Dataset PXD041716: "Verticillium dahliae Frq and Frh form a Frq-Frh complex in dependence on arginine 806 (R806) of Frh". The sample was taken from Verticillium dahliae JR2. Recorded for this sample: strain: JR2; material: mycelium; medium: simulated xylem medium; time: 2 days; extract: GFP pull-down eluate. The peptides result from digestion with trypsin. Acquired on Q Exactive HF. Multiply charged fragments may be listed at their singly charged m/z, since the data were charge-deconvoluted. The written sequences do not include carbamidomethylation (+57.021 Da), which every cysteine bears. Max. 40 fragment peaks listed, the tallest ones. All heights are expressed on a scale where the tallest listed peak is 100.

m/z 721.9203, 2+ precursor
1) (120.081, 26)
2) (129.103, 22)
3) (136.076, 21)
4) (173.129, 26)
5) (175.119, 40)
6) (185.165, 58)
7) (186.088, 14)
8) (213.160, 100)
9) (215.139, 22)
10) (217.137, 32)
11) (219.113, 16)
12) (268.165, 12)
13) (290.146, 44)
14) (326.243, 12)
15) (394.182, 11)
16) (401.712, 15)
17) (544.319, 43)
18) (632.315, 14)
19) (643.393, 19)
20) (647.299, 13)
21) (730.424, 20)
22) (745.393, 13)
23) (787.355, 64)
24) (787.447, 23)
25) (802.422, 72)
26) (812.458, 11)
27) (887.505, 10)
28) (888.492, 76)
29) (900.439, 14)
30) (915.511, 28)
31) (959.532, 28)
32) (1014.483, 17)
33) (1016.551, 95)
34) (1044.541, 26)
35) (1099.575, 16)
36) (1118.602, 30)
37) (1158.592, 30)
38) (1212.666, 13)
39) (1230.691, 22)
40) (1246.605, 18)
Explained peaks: y1 = 175.119 | y6 = 544.319 | y7 = 643.393 | y8 = 730.424 | y9 = 787.447 | y10 = 888.492 | y11 = 959.532 | y12 = 1016.551 | y14 = 1230.691 | b2 = 213.160 | b3 = 326.243 | y13-H2O = 1099.575 | y14-H2O = 1212.666 | a2 = 185.165 | GGA internal = 186.088 | LT internal = 215.139
Sequence: VLLTGATGSVGGAALR - 0.99
PTMs: none
Matched intensity: 51%
Order not fixed by the main ion series: V1-L2, G11-L15